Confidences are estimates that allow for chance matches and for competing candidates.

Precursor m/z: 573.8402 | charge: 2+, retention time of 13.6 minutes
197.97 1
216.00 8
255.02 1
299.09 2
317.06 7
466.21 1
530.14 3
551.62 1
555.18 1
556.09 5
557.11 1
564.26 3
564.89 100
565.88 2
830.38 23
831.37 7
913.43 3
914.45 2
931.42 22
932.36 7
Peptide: SKTPLTATLSK
Posterior probability: 0.85
Other contenders: something unlisted [0.15]
Calculated mass: 1145.6656 Da | Share of listed intensity explained: 85% | Protein's organism: Homo sapiens | Precursor neutral mass: 1145.666 Da | Order not shown by the fragments: P4-K11
Peak annotations:
299.09: b3-H2O
317.06: b3
530.14: y10++
564.89: precursor-H2O++
830.38: y8
831.37: y8 isotope
931.42: y9
932.36: y9 isotope

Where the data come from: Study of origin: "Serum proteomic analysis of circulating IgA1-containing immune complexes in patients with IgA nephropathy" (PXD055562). Sample organism: Homo sapiens. Digest: trypsin. The instrument was LTQ Orbitrap Velos. Fragment m/z values are accurate only to about 0.5.